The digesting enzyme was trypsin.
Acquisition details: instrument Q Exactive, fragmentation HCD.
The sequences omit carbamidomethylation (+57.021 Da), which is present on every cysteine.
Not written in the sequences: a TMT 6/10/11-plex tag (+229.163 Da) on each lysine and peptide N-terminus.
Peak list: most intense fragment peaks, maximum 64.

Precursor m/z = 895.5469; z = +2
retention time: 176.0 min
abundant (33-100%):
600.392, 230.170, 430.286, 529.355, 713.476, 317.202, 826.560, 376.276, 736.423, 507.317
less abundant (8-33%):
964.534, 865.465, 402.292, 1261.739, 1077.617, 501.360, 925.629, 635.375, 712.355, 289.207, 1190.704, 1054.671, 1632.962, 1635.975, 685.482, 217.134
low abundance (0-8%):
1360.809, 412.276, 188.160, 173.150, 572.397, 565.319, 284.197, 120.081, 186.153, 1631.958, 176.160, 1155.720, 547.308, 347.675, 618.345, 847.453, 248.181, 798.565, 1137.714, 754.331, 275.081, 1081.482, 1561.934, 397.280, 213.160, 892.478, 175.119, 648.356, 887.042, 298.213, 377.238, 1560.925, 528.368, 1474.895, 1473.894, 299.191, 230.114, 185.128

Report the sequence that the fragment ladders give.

Neutral precursor mass: 1789.079 Da, from m/z 895.5469 at charge 2+.

Here is the y series, read from the C-terminus and starting from water plus a proton (19.018):
y1 376.276: +357.258 = K(+229.16)
y2 507.317: +131.041 = M
y3 635.375: +128.058 = Q
y4 736.423: +101.048 = T
y5 865.465: +129.042 = E
y6 964.534: +99.069 = V
y7 1077.617: +113.083 = L/I
y8 1190.704: +113.087 = L/I
y9 1261.739: +71.035 = A
y10 1360.809: +99.070 = V
y11 1473.894: +113.085 = L/I
From the end of the y ladder to the whole peptide (MH+): 316.19 = S with the terminal +229.16

For the b series, read from the N-terminus and start from a proton (1.007):
b1 317.202: +316.195 = S with the terminal +229.16
b2 430.286: +113.084 = L/I
b3 529.355: +99.069 = V
b4 600.392: +71.037 = A
b5 713.476: +113.084 = L/I
b6 826.560: +113.084 = L/I
b7 925.629: +99.069 = V
b8 1054.671: +129.042 = E
b9 1155.720: +101.049 = T
Mass difference, last b ion to MH+ minus H2O: 616.36 = an unread stretch

The match is SLVALLVETQMK (calculated mass 1789.079 Da). The ladders do not distinguish L from I.

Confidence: 0.99
Assigned peaks: 600.392 -> b4, 230.170 -> cleaved tag, 430.286 -> b2, 529.355 -> b3, 713.476 -> b5, 317.202 -> b1, 826.560 -> b6, 376.276 -> y1, 736.423 -> y4, 507.317 -> y2, 964.534 -> y6, 865.465 -> y5, 402.292 -> a2, 1261.739 -> y9, 1077.617 -> y7, 501.360 -> a3, 925.629 -> b7, 635.375 -> y3, 289.207 -> a1, 1190.704 -> y8, 1054.671 -> b8, 685.482 -> a5, 1360.809 -> y10, 412.276 -> b2-H2O, 572.397 -> a4, 284.197 -> internal-LVA, 1155.720 -> b9, 618.345 -> y3-NH3, 847.453 -> y5-H2O, 798.565 -> a6, 1137.714 -> b9-H2O, 397.280 -> internal-LVAL, 213.160 -> internal-LV, 887.042 -> prec-NH3^2+, 298.213 -> internal-ALL, 1474.895 -> y11 13C, 1473.894 -> y11, 230.114 -> internal-TQ, 185.128 -> internal-AL